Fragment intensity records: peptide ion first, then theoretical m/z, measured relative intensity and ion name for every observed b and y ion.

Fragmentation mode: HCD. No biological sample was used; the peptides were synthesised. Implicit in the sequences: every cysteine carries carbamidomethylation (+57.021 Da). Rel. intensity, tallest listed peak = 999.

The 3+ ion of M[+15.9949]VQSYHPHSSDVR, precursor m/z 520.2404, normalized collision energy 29
175.119 = 30 y1;
247.111 = 170 b2;
274.187 = 999 y2;
350.672 = 30 y6^2;
375.170 = 110 b3;
399.199 = 270 y7^2;
462.202 = 20 b4;
467.728 = 100 y8^2;
476.246 = 20 y4;
549.260 = 70 y9^2;
563.278 = 110 y5;
592.776 = 370 y10^2;
625.265 = 30 b5;
643.267 = 160 b11^2;
656.805 = 579 y11^2;
700.337 = 50 y6;
706.339 = 140 y12^2;
762.324 = 50 b6;
797.390 = 330 y7;
934.449 = 20 y8

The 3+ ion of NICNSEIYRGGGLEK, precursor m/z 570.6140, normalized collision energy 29
147.113 = 60 y1;
228.134 = 80 b2;
276.155 = 30 y2;
388.165 = 20 b3;
440.238 = 20 y8^2;
496.780 = 20 y9^2;
561.301 = 30 y10^2;
604.817 = 80 y11^2;
661.839 = 190 y12^2;
741.854 = 999 y13^2;
798.396 = 30 y14^2;
879.468 = 40 y8;
992.552 = 30 y9;
1121.595 = 30 y10;
1207.552 = 20 b10

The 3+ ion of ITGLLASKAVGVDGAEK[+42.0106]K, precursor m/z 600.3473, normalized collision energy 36
147.113 = 190 y1;
215.139 = 440 b2;
272.160 = 569 b3;
317.218 = 729 y2;
385.245 = 180 b4;
446.261 = 170 y3;
517.298 = 70 y4;
572.322 = 150 y11^2;
574.320 = 669 y5;
615.838 = 160 y12^2;
651.357 = 210 y13^2;
689.346 = 589 y6;
707.899 = 220 y14^2;
788.415 = 120 y7;
792.951 = 240 y16^2;
843.475 = 250 y17^2;
845.436 = 999 y8;
855.530 = 90 b9;
944.505 = 500 y9;
1015.542 = 629 y10;
1143.637 = 140 y11;
1230.669 = 230 y12;
1301.706 = 110 y13

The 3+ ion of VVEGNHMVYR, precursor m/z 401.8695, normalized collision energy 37
175.119 = 609 y1;
199.144 = 90 b2;
338.182 = 330 y2;
353.179 = 340 y5^2;
437.251 = 699 y3;
438.711 = 60 y7^2;
503.232 = 30 y8^2;
568.291 = 999 y4;
705.350 = 220 y5;
819.393 = 40 y6;
876.414 = 160 y7;
1005.457 = 60 y8

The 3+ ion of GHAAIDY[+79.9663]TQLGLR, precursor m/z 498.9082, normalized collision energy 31
175.119 = 270 y1;
195.088 = 240 b2;
229.658 = 10 y4^2;
266.125 = 190 b3;
288.203 = 80 y2;
337.162 = 340 b4;
345.224 = 999 y3;
404.655 = 70 b7^2;
450.246 = 280 b5;
455.179 = 110 b8^2;
458.309 = 969 y4;
565.273 = 450 b6;
586.367 = 410 y5;
687.415 = 120 y6;
808.303 = 320 b7;
909.350 = 70 b8;
1037.409 = 130 b9;
1045.471 = 20 y8

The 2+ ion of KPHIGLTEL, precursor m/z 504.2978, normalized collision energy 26
132.102 = 450 y1;
226.155 = 509 b2;
261.145 = 140 y2;
323.705 = 30 b6^2;
362.192 = 160 y3;
363.214 = 110 b3;
374.229 = 200 b7^2;
438.751 = 999 b8^2;
475.276 = 10 y4;
476.298 = 180 b4;
532.298 = 40 y5;
533.319 = 60 b5;
645.382 = 70 y6;
646.404 = 410 b6;
747.451 = 559 b7;
782.441 = 380 y7;
876.494 = 759 b8;
879.493 = 70 y8

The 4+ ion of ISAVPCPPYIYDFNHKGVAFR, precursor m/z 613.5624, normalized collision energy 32
175.119 = 77 y1;
201.123 = 132 b2;
272.160 = 198 b3;
322.187 = 22 y2;
339.208 = 11 y6^2;
371.229 = 209 b4;
393.224 = 55 y3;
407.738 = 55 y7^2;
468.282 = 33 b5;
492.293 = 22 y4;
538.293 = 154 y9^2;
549.314 = 285 y5;
576.295 = 132 y14^3;
595.807 = 121 y10^2;
608.646 = 702 y15^3;
628.312 = 154 b6;
661.989 = 22 y16^3;
694.340 = 66 y17^3;
725.365 = 66 b7;
727.363 = 22 y18^3;
733.881 = 274 y12^2;
751.042 = 22 y19^3;
814.468 = 88 y7;
815.412 = 198 y13^2;
822.418 = 11 b8;
863.939 = 483 y14^2;
912.465 = 999 y15^2;
928.511 = 66 y8;
985.481 = 22 b9;
992.480 = 33 y16^2;
1041.007 = 44 y17^2;
1075.580 = 77 y9;
1190.607 = 55 y10;
1353.670 = 66 y11;
1466.754 = 22 y12

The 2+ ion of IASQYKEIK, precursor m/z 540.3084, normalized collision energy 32
147.113 = 460 y1;
185.128 = 559 b2;
260.197 = 380 y2;
272.160 = 60 b3;
389.239 = 70 y3;
404.732 = 60 y6^2;
448.248 = 639 y7^2;
483.766 = 639 y8^2;
517.334 = 150 y4;
680.398 = 410 y5;
808.456 = 140 y6;
820.420 = 320 b7;
895.488 = 999 y7;
933.504 = 90 b8;
966.525 = 639 y8

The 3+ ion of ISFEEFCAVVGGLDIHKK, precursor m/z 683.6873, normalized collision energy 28
201.123 = 200 b2;
275.208 = 20 y2;
405.745 = 20 y7^2;
412.267 = 20 y3;
434.256 = 40 y8^2;
477.234 = 20 b4;
483.790 = 70 y9^2;
525.351 = 20 y4;
640.378 = 20 y5;
648.858 = 80 y12^2;
722.392 = 260 y13^2;
786.914 = 390 y14^2;
810.483 = 60 y7;
851.435 = 450 y15^2;
867.505 = 240 y8;
924.969 = 959 y16^2;
966.573 = 190 y9;
968.485 = 999 y17^2;
984.413 = 50 b8;
1065.641 = 50 y10;
1136.679 = 50 y11